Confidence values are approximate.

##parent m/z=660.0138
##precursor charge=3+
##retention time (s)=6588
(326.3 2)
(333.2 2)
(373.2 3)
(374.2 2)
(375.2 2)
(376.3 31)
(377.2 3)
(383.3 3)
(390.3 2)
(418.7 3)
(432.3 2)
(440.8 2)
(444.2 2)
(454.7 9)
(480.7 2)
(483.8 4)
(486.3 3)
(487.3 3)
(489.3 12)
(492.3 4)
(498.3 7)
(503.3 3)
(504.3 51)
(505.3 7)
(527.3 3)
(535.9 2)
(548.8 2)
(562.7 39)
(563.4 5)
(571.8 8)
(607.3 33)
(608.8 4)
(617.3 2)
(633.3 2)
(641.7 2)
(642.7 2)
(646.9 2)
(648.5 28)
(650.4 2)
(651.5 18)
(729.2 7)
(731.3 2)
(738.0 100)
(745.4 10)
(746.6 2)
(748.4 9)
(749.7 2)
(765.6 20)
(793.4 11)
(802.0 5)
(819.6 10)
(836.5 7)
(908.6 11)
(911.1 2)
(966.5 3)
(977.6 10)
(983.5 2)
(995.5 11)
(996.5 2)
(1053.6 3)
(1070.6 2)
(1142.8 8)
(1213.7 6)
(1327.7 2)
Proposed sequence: [TMT6plex]-C[Carbamidomethyl]LNQYSFANFQK[TMT6plex]
Est. probability: 99%
Alternative assignments: none
Formula: C84[13C]8H138N20[15N]2O24S; Monoisotopic mass: 1977.0184 Da; Explained intensity: 81%; Cleavages seen: 10 of 11; Organism: Paratrimastix pyriformis; Observed mass: 1977.020 Da
Labelled peaks: y3^2 326.3, y1 376.3, y1 iso1 377.2, y4^2 383.3, b1 390.3, y5^2 418.7, b5^2 454.7, y2-NH3 487.3, b6-H2O^2 489.3, y6^2 492.3, b6^2 498.3, b2 503.3, y2 504.3, y2 iso1 505.3, y7^2 535.9, b7-H2O^2 562.7, b7^2 571.8, b8^2 607.3, y3 651.5, b10^2 738.0, b4 745.4, y4-NH3 748.4, y4 765.6, b11^2 802.0, y5-NH3 819.6, y5 836.5, b5 908.6, b6-H2O 977.6, y6 983.5, b6 995.5, b6 iso1 996.5, y7-NH3 1053.6, y7 1070.6, b7 1142.8, b8 1213.7, b9 1327.7

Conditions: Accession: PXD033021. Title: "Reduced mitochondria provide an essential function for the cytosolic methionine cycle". The sample originates from Paratrimastix pyriformis. Experimental condition: material: cells; tmt channels: differential centrifugation subcellular fractions (LOPIT). Proteolysis was carried out with trypsin. Acquired on Orbitrap Fusion with CID. Low-resolution MS/MS; allow 0.5 m/z on fragment masses.